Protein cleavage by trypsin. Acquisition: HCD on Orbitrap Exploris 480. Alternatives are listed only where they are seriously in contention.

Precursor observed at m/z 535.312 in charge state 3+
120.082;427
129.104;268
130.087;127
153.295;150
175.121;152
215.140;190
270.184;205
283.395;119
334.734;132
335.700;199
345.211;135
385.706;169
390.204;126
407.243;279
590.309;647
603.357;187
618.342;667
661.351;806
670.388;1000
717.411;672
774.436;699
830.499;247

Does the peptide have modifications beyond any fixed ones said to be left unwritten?
None to report.

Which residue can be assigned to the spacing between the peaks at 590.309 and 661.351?
The interval measures 71.042 and matches alanine (A), residue mass 71.037.

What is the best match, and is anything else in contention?
LHGVPNVLLAGMNIR, 0.99

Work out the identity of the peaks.
175.121 -> y1, 407.243 -> b4, 590.309 -> y5, 618.342 -> b6, 661.351 -> y6, 717.411 -> b7, 774.436 -> y7, 830.499 -> b8

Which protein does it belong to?
YkgJ family cysteine cluster protein (C3Y92_16405, A0A4P6HNA4, Solidesulfovibrio carbinolicus), residues 122 to 136.

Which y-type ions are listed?
y1, y5, y6 and y7.

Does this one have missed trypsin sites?
No missed sites.

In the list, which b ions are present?
b4, b6, b7 and b8.